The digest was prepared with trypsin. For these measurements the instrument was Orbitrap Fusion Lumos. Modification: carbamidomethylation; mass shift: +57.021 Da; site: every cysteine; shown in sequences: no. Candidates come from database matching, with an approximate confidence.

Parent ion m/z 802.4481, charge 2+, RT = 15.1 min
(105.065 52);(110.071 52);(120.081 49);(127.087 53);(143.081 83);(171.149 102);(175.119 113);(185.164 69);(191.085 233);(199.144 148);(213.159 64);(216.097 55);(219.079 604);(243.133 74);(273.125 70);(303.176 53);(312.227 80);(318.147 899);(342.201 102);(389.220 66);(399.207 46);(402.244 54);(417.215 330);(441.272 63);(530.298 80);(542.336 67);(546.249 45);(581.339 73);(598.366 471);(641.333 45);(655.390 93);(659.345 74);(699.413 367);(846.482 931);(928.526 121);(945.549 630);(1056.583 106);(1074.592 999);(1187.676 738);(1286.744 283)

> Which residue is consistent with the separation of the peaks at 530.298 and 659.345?
Gap: 129.047 | Match: glutamate (E) | Residue mass: 129.043

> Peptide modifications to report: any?
Nope.

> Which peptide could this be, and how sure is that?
SMVVIEVFTPVVQR
Estimated probability: 0.99

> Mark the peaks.
1074.592 [y9], 846.482 [y7], 318.147 [b3], 1187.676 [y10], 945.549 [y8], 219.079 [b2], 598.366 [y5], 699.413 [y6], 417.215 [b4], 1286.744 [y11], 191.085 [a2], 199.144 [int. VV], 928.526 [y8-NH3], 175.119 [y1], 1056.583 [y9-H2O], 342.201 [int. VIE], 171.149 [int. VV-CO], 312.227 [int. VVI], 530.298 [b5], 243.133 [int. IE], 659.345 [b6], 581.339 [y5-NH3], 185.164 [int. VI-CO], 389.220 [a4], 213.159 [int. VI], 441.272 [int. VVIE], 402.244 [y3], 303.176 [y2], 120.081 [immonium F], 399.207 [b4-H2O], 641.333 [b6-H2O]